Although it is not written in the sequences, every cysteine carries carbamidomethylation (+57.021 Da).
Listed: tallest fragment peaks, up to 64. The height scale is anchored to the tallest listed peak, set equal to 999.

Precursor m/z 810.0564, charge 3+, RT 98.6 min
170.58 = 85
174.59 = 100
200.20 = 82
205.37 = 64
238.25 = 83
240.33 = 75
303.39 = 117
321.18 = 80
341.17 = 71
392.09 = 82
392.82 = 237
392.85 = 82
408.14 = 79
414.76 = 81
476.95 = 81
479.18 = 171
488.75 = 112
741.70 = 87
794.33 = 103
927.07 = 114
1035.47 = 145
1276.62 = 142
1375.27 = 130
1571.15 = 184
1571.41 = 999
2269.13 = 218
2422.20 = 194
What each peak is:
ion	m/z
y7	794.33
y9	1035.47
y11	1276.62
b3	408.14
b4	479.18
Best match: [Acetyl]-SDYAAFQTLLLQLQSSDNESR (high)
Mods: acetylation on the N-terminus; Formula: C104H162N28O39; Calculated mass: 2427.1554 Da; Precursor mass error: -3.3 ppm; Matched intensity: 16%; Backbone bonds with an ion: 5 of 20; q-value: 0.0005; Species: Schistosoma mansoni

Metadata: The sample derives from Schistosoma mansoni. Reanalysis of shotgun proteomics data from dissected esophageal fragments of adult Schistosoma mansoni worms, aimed at characterising esophageal gland proteins (such as MEG proteins) as potential vaccine antigens. The original design compared esophageal fragments with the posterior male body as a reference proteome. Sample details: material: esophageal fragment of adult worm; time: adult, 45 days after mouse infection. Protein cleavage by trypsin. MS used: Q Exactive HF.